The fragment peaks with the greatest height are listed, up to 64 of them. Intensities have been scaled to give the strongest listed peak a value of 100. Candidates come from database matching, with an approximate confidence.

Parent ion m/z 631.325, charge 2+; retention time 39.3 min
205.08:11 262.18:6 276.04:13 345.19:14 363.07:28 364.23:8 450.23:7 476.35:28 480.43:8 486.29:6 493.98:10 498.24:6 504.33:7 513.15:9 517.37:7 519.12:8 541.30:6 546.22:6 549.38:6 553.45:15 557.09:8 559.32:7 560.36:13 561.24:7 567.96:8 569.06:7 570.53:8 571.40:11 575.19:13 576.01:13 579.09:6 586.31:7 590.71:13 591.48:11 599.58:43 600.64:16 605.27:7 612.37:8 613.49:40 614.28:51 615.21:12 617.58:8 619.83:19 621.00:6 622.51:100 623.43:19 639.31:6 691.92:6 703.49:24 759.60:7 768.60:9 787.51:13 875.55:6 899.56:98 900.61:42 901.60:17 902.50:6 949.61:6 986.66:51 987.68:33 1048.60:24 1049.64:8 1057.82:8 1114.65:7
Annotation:
262.18 y2
476.35 y4
575.19 y5
703.49 y7
899.56 y9
986.66 y10
493.98 y10^2+
1057.82 y11
1114.65 y12
205.08 b2
276.04 b3
363.07 b4
559.32 b6
541.30 b6-18
612.37 b7-18
345.19 b4-18 or y3-18
622.51 prec-18^2+
364.23 b4 isotope
900.61 y9 isotope
987.68 y10 isotope
Putative peptide: M(ox)GASPVAGVITDK
ID confidence: confident
Elemental formula: C53H92N14O19S | Matched intensity: 50% | Bond coverage: 8 of 12 | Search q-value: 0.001 | Observed mass: 1260.635 Da | Order not shown by the fragments: P5-V6, A7-G8, I10-T11, D12-K13

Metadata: In terms of species, the sample is from Clostridioides difficile 050-P50-2011. Sample conditions: material: cells (cytoplasmic proteome); genotype: wild type; treatment: high iron; dose: 15 µM iron; time: exponential growth phase; medium: Clostridium difficile minimal medium (CDMM). Proteins were subjected to digestion with trypsin. Recorded with CID fragmentation (instrument: LTQ Orbitrap Elite). Fragment masses are of low resolution, good to about 0.5 m/z.